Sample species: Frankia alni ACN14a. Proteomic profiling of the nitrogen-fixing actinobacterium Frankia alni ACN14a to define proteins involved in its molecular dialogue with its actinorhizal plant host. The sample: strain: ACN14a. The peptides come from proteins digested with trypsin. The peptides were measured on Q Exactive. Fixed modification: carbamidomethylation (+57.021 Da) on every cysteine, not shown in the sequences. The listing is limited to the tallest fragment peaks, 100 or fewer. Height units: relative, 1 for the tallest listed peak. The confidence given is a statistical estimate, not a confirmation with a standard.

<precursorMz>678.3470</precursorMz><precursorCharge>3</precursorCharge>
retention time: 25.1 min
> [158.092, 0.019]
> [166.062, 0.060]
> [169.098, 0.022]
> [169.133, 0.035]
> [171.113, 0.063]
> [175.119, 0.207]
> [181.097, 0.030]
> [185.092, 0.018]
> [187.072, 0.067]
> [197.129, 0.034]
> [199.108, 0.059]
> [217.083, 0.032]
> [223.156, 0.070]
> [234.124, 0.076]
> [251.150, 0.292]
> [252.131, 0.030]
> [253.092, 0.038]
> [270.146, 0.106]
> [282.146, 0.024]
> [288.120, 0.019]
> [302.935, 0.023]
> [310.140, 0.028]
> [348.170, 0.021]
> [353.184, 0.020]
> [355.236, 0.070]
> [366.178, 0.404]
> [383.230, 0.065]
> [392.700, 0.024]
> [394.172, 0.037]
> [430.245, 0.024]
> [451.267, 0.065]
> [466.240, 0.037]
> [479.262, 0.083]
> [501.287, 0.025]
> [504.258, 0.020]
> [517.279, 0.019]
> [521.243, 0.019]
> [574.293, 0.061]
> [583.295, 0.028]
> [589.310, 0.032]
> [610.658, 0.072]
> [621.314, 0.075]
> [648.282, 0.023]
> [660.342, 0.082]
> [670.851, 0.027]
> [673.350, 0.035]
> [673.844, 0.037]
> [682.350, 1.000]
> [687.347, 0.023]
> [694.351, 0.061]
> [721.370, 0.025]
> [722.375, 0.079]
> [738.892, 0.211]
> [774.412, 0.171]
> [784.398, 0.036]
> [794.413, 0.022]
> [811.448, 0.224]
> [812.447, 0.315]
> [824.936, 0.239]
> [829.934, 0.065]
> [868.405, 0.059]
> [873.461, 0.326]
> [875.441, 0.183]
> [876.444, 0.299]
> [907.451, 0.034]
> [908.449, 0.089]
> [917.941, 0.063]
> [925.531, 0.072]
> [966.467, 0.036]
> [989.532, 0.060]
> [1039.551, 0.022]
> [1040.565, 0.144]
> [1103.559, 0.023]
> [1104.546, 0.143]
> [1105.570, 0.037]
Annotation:
  175.119 y1 +R
  583.295 y11++
  682.350 y13++ +PT
  738.892 y14++ +I
  774.412 y15++ +A
  824.936 y16++ +T
  873.461 y17++ +P
  187.072 b2 +AD
  288.120 b3 +T
  158.092 y1-NH3
  574.293 y11-H2O++
  673.350 y13-H2O++
  673.844 y13-NH3++
  270.146 internal-PTA
  383.230 internal-PTAI
Shortlist:
1. ADTPTAIPTTSTASATSQRR (prob. 90%)
Chemical formula: C82H141N27O33
Monoisotopic mass: 2032.0185 Da
Intensity explained: 38%
Backbone bonds with an ion: 8 of 19
Protein match: Histidine kinase/HSP90-like ATPase domain-containing protein (FRAAL6416, Q0RBZ1)
Protein positions: 238-257
Organism: Frankia alni
Measured neutral mass: 2032.019 Da